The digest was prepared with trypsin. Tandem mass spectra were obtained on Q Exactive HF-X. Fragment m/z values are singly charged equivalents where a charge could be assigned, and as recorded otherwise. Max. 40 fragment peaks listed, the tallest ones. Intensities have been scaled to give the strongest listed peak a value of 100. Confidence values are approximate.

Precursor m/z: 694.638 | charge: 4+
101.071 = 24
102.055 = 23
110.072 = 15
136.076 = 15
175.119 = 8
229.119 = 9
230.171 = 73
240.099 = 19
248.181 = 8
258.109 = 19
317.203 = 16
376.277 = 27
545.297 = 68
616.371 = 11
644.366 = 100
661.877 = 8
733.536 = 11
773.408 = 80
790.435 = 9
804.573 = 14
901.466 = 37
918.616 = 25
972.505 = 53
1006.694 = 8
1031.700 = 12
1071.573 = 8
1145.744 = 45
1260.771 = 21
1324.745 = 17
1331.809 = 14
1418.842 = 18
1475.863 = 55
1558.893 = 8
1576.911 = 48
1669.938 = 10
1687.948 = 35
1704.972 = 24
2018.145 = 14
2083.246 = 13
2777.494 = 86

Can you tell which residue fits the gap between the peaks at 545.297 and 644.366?
A gap of 99.069 fits valine (V), residue mass 99.068.

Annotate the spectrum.
b_4 644.366, b_5 773.408, tag ion 230.171, b_3 545.297, y_10 1475.863, b_7 972.505, y_11 1576.911, y_6 1145.744, b_6 901.466, y_12-NH3 1687.948, y_1 376.277, y_4 918.616, imm Q 101.071, y_12 1704.972, imm E 102.055, y_7 1260.771, int(EQ-H2O) 240.099, int(EQ) 258.109, y_9 1418.842, b_1 317.203, y_3 804.573, y_8 1331.809, y_5 1031.700, y_2 733.536, a_4 616.371, int(VE) 229.119, y_11-H2O 1558.893, b_8 1071.573

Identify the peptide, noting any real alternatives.
[+229.1629]-SPMVEQAVQTGSADNLNAK[+229.1629]K[+229.1629]
Confidence: 99%

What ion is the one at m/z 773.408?
The peak at m/z 773.408 belongs to b_5, i.e. the first 5 residues (SPMVE), charge 1+.